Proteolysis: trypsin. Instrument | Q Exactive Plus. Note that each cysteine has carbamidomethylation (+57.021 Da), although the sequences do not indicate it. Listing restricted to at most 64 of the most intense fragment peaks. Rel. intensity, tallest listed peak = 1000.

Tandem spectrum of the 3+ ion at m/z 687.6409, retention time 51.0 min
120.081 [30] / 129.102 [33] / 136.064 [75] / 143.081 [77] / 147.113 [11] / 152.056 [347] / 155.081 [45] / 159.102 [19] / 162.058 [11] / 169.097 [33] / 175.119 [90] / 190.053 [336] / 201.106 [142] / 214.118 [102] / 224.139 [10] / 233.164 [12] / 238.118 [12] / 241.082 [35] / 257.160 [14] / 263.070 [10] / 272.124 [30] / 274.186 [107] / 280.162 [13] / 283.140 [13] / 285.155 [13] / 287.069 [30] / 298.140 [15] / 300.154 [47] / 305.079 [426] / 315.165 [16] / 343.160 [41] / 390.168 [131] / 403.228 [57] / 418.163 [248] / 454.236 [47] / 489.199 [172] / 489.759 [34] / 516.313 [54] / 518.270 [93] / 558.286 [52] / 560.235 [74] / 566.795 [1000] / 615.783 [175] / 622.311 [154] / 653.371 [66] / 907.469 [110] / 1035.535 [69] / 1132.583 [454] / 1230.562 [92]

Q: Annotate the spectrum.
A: 175.119 is y1 | 274.186 is y2 | 403.228 is y3 | 516.313 is y4 | 653.371 is y5 | 1230.562 is y11 | 615.783 is y11++ | 190.053 is b1 | 305.079 is b2 | 418.163 is b3 | 489.199 is b4 | 560.235 is b5 | 257.160 is y2-NH3 | 907.469 is y8-H3PO4 | 454.236 is y8-H3PO4++ | 489.759 is y9-H3PO4++ | 1035.535 is y10-H3PO4 | 518.270 is y10-H3PO4++ | 1132.583 is y11-H3PO4 | 566.795 is y11-H3PO4++ | 241.082 is b2-CH4SO | 287.069 is b2-H2O | 162.058 is a1 | 390.168 is a3 | 143.081 is internal AA | 155.081 is internal PG | 214.118 is internal AAA | 272.124 is internal AAE | 283.140 is internal PGAG | 285.155 is internal AAAA | 298.140 is internal AEP | 300.154 is internal DLA | 343.160 is internal AAAE

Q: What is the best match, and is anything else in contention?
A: {"(ac)-M(ox)DLAAAAEPGAGS(ph)QHLEVR": 0.99}

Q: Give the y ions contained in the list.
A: y1, y2, y3, y4, y5 and y11.

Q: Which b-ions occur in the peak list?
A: b1, b2, b3, b4 and b5.

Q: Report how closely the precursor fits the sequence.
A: Error -1.2 ppm vs. calculated m/z 687.6418.